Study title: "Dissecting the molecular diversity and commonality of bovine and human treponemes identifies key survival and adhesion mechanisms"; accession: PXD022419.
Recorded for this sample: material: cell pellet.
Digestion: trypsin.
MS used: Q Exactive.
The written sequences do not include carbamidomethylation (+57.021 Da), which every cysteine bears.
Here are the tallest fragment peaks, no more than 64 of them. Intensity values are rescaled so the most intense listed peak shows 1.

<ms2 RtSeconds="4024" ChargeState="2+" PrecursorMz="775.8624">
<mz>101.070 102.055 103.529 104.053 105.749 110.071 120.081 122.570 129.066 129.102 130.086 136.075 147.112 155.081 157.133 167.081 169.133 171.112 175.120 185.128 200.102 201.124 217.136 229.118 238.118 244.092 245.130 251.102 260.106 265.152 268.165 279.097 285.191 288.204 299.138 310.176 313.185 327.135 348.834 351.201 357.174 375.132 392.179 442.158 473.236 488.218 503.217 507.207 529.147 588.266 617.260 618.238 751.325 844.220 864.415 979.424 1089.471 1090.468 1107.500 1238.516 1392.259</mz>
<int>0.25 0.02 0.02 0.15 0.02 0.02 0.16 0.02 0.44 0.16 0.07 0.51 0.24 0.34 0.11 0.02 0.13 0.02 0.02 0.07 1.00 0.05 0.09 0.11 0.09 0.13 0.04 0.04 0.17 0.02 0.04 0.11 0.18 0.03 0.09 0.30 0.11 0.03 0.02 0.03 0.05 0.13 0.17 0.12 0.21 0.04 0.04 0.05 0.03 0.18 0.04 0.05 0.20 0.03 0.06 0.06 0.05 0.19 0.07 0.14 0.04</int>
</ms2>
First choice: GAALMQDLYDYYK (confidence 99%)
Elemental formula: C71H103N15O22S
Monoisotopic mass: 1549.7123 Da
Mass error: -1.3 ppm
Bond coverage: 11 of 12
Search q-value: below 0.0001
Measured neutral mass: 1549.710 Da
Order not fixed by the main ion series: G1-A2
Peaks accounted for:
101.070,a2
104.053,Imm-M
129.066,b2
129.102,y1-H2O
130.086,y1-NH3
136.075,Imm-Y
147.112,y1
157.133,int. AL-CO
185.128,int. AL
200.102,b3
201.124,int. DL-CO
217.136,int. LM-CO
229.118,int. DL
244.092,int. QD
245.130,int. LM
251.102,int. YD-CO
260.106,int. MQ
279.097,int. YD
285.191,a4
299.138,int. YY-CO
310.176,y2
313.185,b4
327.135,int. YY
357.174,int. QDL
375.132,int. MQD
392.179,int. DLY
442.158,int. YDY
473.236,y3
488.218,int. LMQD
507.207,int. DLYD
588.266,y4
751.325,y5
864.415,y6
979.424,y7
1089.471,y8-H2O
1090.468,y8-NH3
1107.500,y8
1238.516,y9